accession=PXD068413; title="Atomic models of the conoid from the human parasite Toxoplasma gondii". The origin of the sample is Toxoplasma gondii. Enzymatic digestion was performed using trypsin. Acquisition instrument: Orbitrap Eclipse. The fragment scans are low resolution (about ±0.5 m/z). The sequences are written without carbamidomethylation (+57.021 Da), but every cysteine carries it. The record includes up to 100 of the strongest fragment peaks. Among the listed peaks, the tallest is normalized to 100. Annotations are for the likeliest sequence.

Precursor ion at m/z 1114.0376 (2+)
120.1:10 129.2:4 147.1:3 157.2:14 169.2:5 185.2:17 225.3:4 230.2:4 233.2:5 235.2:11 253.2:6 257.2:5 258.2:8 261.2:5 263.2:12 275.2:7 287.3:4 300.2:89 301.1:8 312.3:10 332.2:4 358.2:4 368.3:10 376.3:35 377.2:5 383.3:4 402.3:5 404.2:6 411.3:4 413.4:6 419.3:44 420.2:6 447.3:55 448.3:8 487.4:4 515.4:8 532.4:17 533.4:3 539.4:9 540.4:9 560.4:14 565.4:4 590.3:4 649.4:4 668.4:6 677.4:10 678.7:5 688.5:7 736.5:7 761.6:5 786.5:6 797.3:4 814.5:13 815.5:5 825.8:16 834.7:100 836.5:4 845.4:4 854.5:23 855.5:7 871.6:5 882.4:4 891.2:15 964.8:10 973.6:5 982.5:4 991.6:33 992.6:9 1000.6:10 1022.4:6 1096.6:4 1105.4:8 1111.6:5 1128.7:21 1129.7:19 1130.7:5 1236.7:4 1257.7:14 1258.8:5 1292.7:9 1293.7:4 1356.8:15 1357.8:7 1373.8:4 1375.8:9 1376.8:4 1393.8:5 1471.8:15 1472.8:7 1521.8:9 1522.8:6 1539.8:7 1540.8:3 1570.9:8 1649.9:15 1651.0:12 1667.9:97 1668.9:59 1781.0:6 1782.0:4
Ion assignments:
mz,ion
147.1,y1 +K
275.2,y2 +Q
376.3,y3 +T
539.4,y4 +Y
668.4,y5 +E
854.5,y7 +GE
991.6,y8 +H
1128.7,y9 +H
1257.7,y10 +E
1356.8,y11 +V
1471.8,y12 +D
736.5,y12(2+)
1570.9,y13 +V
1667.9,y14 +P
834.7,y14(2+)
1781.0,y15 +L
891.2,y15(2+)
964.8,y16(2+) +F
185.2,b2 +AL
300.2,b3 +D
447.3,b4 +F
560.4,b5 +L
871.6,b8 +PVD
1236.7,b11 +VEH
1373.8,b12 +H
129.2,y1-H2O
257.2,y2-H2O
258.2,y2-NH3
836.5,y7-H2O
973.6,y8-H2O
1111.6,y9-NH3
1649.9,y14-H2O
825.8,y14-H2O(2+)
157.2,a2
419.3,a4
532.4,a5
1105.4,p-H2O(2+)
120.1,imm. F
377.2,y3 iso1
448.3,b4 iso1
855.5,y7 iso1
992.6,y8 iso1
1129.7,y9 iso1
1258.8,y10 iso1
1357.8,y11 iso1
1472.8,y12 iso1
1651.0,y14-H2O iso1
1668.9,y14 iso1
1782.0,y15 iso1
Call: ALDFLPVDVEHHGEEYTQK
Certainty: almost certain
Formula: C100H147N25O33; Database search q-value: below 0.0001; From protein: Uncharacterized protein (TGME49_268830, S8F0X4); Species: Toxoplasma gondii; Residues the ladder does not order: A1-L2, G13-E14